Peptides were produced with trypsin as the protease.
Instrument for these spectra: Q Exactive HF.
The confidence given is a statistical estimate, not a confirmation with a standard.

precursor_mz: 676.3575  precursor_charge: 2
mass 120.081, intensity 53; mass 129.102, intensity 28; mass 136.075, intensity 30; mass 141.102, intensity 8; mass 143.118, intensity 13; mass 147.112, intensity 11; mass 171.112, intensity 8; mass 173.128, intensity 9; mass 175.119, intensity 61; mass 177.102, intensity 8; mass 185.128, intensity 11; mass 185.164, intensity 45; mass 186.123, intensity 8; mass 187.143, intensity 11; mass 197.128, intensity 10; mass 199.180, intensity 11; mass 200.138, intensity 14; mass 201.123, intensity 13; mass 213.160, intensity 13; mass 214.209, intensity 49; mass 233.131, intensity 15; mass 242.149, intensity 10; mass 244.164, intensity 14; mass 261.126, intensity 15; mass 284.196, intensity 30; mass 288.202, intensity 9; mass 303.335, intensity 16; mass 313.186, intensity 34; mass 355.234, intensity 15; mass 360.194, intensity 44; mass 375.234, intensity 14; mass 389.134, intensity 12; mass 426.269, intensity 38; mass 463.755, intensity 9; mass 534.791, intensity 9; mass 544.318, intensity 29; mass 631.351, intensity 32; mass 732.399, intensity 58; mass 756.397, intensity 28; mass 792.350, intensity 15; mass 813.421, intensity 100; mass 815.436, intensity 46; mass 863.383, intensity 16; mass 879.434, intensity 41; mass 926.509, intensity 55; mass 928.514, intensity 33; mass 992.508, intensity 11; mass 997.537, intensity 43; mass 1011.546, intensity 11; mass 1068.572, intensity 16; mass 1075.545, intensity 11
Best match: LVM[Oxidation]LM[Oxidation]TGAQSIR
Confidence: almost certain
Modified residues: oxidation on M3 and oxidation on M5 | Molecular formula: C56H102N16O18S2 | Matched intensity: 32% | Bonds covered: 8 of 11
Assignments:
mass 120.081, intensity 53, ann ?; mass 129.102, intensity 28, ann ?; mass 136.075, intensity 30, ann ?; mass 141.102, intensity 8, ann ?; mass 143.118, intensity 13, ann ?; mass 147.112, intensity 11, ann ?; mass 171.112, intensity 8, ann ?; mass 173.128, intensity 9, ann ?; mass 175.119, intensity 61, ann y1; mass 177.102, intensity 8, ann ?; mass 185.128, intensity 11, ann ?; mass 185.164, intensity 45, ann a2; mass 186.123, intensity 8, ann ?; mass 187.143, intensity 11, ann ?; mass 197.128, intensity 10, ann ?; mass 199.180, intensity 11, ann ?; mass 200.138, intensity 14, ann ?; mass 201.123, intensity 13, ann ?; mass 213.160, intensity 13, ann b2; mass 214.209, intensity 49, ann ?; mass 233.131, intensity 15, ann ?; mass 242.149, intensity 10, ann ?; mass 244.164, intensity 14, ann ?; mass 261.126, intensity 15, ann ?; mass 284.196, intensity 30, ann ?; mass 288.202, intensity 9, ann y2; mass 303.335, intensity 16, ann ?; mass 313.186, intensity 34, ann ?; mass 355.234, intensity 15, ann ?; mass 360.194, intensity 44, ann b3; mass 375.234, intensity 14, ann y3; mass 389.134, intensity 12, ann ?; mass 426.269, intensity 38, ann ?; mass 463.755, intensity 9, ann ?; mass 534.791, intensity 9, ann ?; mass 544.318, intensity 29, ann ?; mass 631.351, intensity 32, ann y6; mass 732.399, intensity 58, ann y7; mass 756.397, intensity 28, ann ?; mass 792.350, intensity 15, ann ?; mass 813.421, intensity 100, ann ?; mass 815.436, intensity 46, ann y8-CH4SO; mass 863.383, intensity 16, ann ?; mass 879.434, intensity 41, ann y8; mass 926.509, intensity 55, ann ?; mass 928.514, intensity 33, ann y9-CH4SO; mass 992.508, intensity 11, ann ?; mass 997.537, intensity 43, ann ?; mass 1011.546, intensity 11, ann ?; mass 1068.572, intensity 16, ann ?; mass 1075.545, intensity 11, ann ?